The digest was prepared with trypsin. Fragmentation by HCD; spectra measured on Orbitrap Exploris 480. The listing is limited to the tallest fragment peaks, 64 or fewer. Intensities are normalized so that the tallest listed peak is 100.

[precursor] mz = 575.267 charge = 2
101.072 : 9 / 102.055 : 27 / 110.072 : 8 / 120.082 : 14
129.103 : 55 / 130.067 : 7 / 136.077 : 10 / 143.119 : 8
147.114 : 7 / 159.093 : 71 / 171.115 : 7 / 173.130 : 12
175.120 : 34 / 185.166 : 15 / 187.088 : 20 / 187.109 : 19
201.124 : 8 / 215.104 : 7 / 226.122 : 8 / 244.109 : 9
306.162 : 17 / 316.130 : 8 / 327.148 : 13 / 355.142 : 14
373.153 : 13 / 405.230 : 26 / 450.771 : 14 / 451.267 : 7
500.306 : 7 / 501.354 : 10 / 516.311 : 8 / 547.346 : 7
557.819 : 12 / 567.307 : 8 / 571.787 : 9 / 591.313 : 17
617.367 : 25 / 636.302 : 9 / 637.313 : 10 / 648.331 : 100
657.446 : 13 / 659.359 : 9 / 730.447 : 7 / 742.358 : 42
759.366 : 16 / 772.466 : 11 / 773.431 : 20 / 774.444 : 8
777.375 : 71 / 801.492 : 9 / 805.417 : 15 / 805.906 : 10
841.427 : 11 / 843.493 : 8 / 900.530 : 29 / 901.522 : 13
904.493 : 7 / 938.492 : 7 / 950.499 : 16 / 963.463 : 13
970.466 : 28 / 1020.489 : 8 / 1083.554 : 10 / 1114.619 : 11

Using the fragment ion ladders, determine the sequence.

Precursor m/z 575.267, charge 2+, neutral mass 1148.519 Da.

y ladder (C-terminus first), start = water + proton (19.018):
y1 175.120: +156.102 = R
y2 306.162: +131.042 = M
y3 405.230: +99.068 = V
y4 591.313: +186.083 = W
y5 648.331: +57.018 = G
y6 777.375: +129.044 = E
y7 963.463: +186.088 = W
y8 1020.489: +57.026 = G
Whole peptide (MH+) minus the last y ion: 129.04 = E

Peptide: EGWEGWVMR | calculated mass: 1148.507 Da.

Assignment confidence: high, 99%
Peak annotations:
175.120: y1
306.162: y2
405.230: y3
591.313: y4
648.331: y5
777.375: y6
963.463: y7
1020.489: y8
373.153: b3
759.366: y6-H2O
355.142: b3-H2O
102.055: a1
159.093: immonium W